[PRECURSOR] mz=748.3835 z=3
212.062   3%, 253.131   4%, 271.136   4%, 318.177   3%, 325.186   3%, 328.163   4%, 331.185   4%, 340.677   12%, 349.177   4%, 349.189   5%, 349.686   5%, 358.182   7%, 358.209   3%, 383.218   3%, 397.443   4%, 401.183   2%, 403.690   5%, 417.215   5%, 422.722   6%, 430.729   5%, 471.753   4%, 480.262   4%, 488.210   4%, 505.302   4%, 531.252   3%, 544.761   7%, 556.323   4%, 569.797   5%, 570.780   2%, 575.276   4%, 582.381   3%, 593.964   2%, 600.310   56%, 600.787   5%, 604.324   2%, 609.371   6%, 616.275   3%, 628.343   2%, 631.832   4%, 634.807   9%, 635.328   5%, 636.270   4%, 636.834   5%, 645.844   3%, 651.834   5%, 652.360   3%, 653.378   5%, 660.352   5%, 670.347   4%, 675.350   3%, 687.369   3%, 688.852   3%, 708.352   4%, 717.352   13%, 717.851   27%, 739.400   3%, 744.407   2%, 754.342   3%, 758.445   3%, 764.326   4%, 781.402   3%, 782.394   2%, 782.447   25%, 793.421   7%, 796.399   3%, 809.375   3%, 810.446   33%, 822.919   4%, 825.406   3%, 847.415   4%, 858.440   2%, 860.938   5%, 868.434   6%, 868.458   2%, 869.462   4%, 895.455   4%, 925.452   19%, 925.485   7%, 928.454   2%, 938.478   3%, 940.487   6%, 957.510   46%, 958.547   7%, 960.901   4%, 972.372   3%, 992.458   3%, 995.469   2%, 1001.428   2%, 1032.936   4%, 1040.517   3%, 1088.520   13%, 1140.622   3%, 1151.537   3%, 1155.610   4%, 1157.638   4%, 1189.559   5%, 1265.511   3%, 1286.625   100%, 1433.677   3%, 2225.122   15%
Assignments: 318.177 [y6-17^2] | 325.186 [internal NPI] | 340.677 [b7-17^2] | 349.189 [b7^2] | 358.209 [internal PIF] | 505.302 [y5] | 544.761 [y10^2] | 569.797 [b11-17^2] | 600.310 [b6] | 634.807 [y12-18^2] | 635.328 [y6-17] | 652.360 [y6] | 708.352 [y13-18^2] | 717.352 [y13^2] | 781.402 [y7] | 782.447 [a8] | 793.421 [b8-17] | 796.399 [b15^2] | 810.446 [b8] | 868.434 [y8] | 925.452 [y9] | 940.487 [b9-17] | 957.510 [b9] | 1040.517 [b20-17^2] | 1088.520 [y10] | 1155.610 [b11] | 1189.559 [y11] | 1286.625 [y12] | 1433.677 [y13]
Putative peptide: SNKGVNPIFPTYGSEFSISAK (near certain, 99%)
Theoretical neutral mass: 2242.1270 Da | Error: +0.7 ppm | Explained intensity: 57% | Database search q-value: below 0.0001

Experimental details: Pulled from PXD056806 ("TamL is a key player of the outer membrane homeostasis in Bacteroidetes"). The sample comes from Flavobacterium johnsoniae. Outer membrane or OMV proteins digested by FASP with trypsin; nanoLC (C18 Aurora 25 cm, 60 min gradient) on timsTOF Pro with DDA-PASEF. Recorded for this sample: medium: CYE medium. The proteins had been digested by trypsin. Spectrometer: timsTOF Pro.